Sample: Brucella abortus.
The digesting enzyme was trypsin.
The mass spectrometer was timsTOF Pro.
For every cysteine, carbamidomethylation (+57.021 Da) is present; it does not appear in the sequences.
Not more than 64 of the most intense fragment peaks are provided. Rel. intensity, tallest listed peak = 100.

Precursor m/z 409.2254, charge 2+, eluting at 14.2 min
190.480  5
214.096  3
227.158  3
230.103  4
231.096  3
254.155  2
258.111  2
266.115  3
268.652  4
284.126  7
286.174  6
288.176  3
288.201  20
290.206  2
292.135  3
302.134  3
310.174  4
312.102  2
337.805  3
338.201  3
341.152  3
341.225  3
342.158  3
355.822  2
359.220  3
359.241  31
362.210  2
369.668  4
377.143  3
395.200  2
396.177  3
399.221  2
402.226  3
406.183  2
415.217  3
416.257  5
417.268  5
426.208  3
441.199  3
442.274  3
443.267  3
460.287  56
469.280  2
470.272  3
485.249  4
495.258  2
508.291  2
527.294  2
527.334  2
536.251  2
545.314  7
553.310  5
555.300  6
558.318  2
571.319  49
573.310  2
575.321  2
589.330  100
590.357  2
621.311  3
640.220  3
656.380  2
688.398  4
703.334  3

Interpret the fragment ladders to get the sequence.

The precursor ion (m/z 409.2254, charge 2+) has a neutral mass of 816.436 Da.

y ions: C-terminus first, starting mass water plus a proton (19.018):
y2 288.201: +269.183 = a gap that may be L/I + R (this step gives no order)
y3 359.241: +71.040 = A
y4 460.287: +101.046 = T
y5 589.330: +129.043 = E
y6 688.398: +99.068 = V
Difference between MH+ and the last y ion: 129.05 = E

Reading, N- to C-terminus: EVETA<269.183> (unresolved stretches are given as masses).

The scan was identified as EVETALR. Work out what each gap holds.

269.183 = LR (calculated 269.185)
Whole peptide: calculated 816.434 Da, measured 816.436.

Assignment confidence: high, 99%
Interpreted peaks:
231.096 → internal ET
284.126 → internal ETA-H2O
286.174 → internal TAL
288.201 → y2+
302.134 → internal ETA
359.241 → y3+
415.217 → internal ETAL
441.199 → b4-H2O+
442.274 → y4-H2O+
460.287 → y4+
571.319 → y5-H2O+
589.330 → y5+
688.398 → y6+